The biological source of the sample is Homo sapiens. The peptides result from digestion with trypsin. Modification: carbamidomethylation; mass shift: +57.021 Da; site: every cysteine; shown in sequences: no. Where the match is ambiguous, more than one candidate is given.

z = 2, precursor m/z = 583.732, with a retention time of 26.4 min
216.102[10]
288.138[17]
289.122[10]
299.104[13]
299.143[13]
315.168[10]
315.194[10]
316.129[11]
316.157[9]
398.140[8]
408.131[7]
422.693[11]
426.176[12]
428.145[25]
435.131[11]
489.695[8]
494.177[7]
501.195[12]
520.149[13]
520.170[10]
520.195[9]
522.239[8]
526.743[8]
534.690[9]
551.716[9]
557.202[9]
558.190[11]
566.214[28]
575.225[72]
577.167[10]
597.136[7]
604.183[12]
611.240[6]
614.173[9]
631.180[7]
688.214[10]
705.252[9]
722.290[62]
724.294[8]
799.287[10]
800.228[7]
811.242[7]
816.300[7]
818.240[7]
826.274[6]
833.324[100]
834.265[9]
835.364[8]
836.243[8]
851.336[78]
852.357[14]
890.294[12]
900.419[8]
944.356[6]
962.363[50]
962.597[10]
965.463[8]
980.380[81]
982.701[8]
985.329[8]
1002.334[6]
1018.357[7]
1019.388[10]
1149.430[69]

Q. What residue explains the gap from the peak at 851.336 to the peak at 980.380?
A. That is a gap of 129.044, so it matches glutamate (E) (residue mass 129.043).

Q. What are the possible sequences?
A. WEEFY[+79.9663]QGK
Confidence: high, 99%

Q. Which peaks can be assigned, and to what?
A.
- y6-H2O, 833.324
- y7, 980.380
- y6, 851.336
- y4, 575.225
- y5, 722.290
- y7-H2O, 962.363
- a2, 288.138
- int(EFY[+79.9663]), 520.149
- y6 2+, 426.176
- b2, 316.129
- y4-NH3, 558.190
- y3-NH3, 315.168
- b7-H2O, 1002.334

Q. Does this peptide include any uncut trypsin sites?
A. Zero missed sites.

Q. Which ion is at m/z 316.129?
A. What appears at m/z 316.129 is b2, namely the first 2 residues (WE), charge 1+.

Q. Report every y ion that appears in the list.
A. y4, y5, y6 and y7.

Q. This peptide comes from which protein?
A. Bromodomain adjacent to zinc finger domain protein 2A (BAZ2A, Q9UIF9), residues 1894 to 1901.